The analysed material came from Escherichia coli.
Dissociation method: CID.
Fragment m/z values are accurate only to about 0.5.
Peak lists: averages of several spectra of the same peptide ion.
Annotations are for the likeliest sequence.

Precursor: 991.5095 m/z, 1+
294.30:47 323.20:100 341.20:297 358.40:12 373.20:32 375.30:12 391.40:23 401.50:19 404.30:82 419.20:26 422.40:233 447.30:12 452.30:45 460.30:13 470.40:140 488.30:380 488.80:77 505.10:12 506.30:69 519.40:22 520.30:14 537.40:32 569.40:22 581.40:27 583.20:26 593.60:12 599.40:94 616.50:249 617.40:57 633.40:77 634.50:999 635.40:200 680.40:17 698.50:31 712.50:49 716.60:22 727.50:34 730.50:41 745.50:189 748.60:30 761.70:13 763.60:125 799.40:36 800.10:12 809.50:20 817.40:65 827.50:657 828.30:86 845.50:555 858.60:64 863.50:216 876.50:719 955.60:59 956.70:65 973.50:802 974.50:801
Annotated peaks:
m/z 422.40: y(3)+ +KFK
m/z 537.40: y(4)+ +D
m/z 634.50: y(5)+ +P
m/z 763.60: y(6)+ +E
m/z 876.50: y(7)+ +I
m/z 845.50: b(7)+
m/z 404.30: y(3)-H2O+
m/z 616.50: y(5)-H2O+
m/z 745.50: y(6)-H2O+
m/z 341.20: b(3)-NH3+
m/z 827.50: b(7)-H2O+
m/z 973.50: precursor-H2O+
m/z 617.40: y(5)-H2O+ isotope
m/z 635.40: y(5)+ isotope
Proposed peptides:
1. DIEPDKFK (99%)
Molecular formula: C45H70N10O15; Theoretical neutral mass: 990.5022 Da; Matched intensity: 64%; Bonds covered: 6 of 7; Species: Escherichia coli; Stretches of unproven order: K6-F7